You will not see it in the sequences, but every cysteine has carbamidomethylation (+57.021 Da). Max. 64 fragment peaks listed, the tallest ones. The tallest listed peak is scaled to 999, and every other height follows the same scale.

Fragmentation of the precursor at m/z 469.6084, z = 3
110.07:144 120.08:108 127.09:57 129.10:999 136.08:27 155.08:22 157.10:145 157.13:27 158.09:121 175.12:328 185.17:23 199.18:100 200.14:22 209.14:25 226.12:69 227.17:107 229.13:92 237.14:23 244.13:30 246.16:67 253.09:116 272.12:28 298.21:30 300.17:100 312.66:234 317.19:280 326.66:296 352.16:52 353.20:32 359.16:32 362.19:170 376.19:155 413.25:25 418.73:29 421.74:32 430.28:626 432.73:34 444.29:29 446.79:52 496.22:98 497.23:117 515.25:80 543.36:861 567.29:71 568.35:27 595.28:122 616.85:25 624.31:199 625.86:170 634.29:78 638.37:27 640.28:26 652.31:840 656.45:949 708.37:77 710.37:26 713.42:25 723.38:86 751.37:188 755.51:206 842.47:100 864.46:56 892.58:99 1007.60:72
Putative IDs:
- GVDKDHVLLLAAR (near certain)
Modifications: none | Chemical formula: C62H107N19O18 | Monoisotopic mass: 1405.8041 Da | Mass error: -0.6 ppm | Order not fixed by the main ion series: G1-V2
Assigned peaks:
- a2, 129.10
- y6, 656.45
- y5, 543.36
- b6, 652.31
- y4, 430.28
- y1, 175.12
- b6²⁺, 326.66
- y3, 317.19
- y7, 755.51
- a6, 624.31
- b7, 751.37
- y11²⁺, 625.86
- b7²⁺, 376.19
- b2, 157.10
- immonium H, 110.07
- y1-NH3, 158.09
- b5-H2O, 497.23
- internal-DH, 253.09
- internal-LL, 227.17
- y3-NH3, 300.17
- internal-LL-CO, 199.18
- y8, 892.58
- internal-DKDH, 496.22
- y2-NH3, 229.13
- a7, 723.38
- b5, 515.25
- b6-H2O, 634.29
- y9, 1007.60
- y2, 246.16
- b8, 864.46
- internal-DHV, 352.16
- y8²⁺, 446.79
- b8²⁺, 432.73
- internal-DKD, 359.16
- a3, 244.13
- internal-LLA, 298.21
- b3, 272.12
- y10²⁺, 568.35
- internal-HV-CO, 209.14
- y4-NH3, 413.25
- b12²⁺, 616.85
- internal-HV, 237.14

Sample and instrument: Proteolytic enzyme: trypsin. The measurements were made on Q Exactive.